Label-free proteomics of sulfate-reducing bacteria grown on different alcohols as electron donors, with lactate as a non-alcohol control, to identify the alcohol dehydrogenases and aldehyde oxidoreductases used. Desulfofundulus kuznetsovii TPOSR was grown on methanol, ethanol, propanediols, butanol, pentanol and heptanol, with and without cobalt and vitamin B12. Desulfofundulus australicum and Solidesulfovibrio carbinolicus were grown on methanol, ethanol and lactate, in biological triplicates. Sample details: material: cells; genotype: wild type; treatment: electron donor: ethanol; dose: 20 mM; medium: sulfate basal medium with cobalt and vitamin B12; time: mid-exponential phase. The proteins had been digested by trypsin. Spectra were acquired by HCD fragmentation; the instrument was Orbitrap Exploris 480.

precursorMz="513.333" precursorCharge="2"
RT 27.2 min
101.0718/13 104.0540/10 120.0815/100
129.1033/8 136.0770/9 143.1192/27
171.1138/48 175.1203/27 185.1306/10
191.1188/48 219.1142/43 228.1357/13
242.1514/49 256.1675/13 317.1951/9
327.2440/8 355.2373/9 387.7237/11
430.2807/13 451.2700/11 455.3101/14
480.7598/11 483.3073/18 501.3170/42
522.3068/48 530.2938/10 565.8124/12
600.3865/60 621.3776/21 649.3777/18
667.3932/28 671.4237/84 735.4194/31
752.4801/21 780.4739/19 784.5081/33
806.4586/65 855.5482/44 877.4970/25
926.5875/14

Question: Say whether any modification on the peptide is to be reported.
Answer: Negative.

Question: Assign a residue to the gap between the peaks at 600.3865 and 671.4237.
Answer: The observed gap, 71.0372, agrees with the residue mass of alanine (A), 71.0371.

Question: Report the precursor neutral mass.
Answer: Subtract 1.00728 from the m/z and multiply the result by 2: 1024.651 Da.

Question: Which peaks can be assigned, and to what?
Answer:
ion	m/z
y1 +R	175.1203
y3 +AA	317.1951
y4 +L	430.2807
y5 +A	501.3170
y6 +V	600.3865
y7 +A	671.4237
y8 +L	784.5081
y9 +A	855.5482
y10 +A	926.5875
b2 +VA	171.1138
b3 +A	242.1514
b4 +L	355.2373
a2	143.1192
a4	327.2440
internal AL	185.1306
internal AAL	256.1675

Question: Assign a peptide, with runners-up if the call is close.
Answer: VAALAVALAAR, 99%

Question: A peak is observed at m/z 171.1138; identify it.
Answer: That peak, m/z 171.1138, is b2: the first 2 residues (VA), charge 1+.

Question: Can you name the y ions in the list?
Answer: y1, y3, y4, y5, y6, y7, y8, y9 and y10.

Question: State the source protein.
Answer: Histidine kinase (C3Y92_11195, A0A4P6HKJ5, Solidesulfovibrio carbinolicus), residues 289 to 299.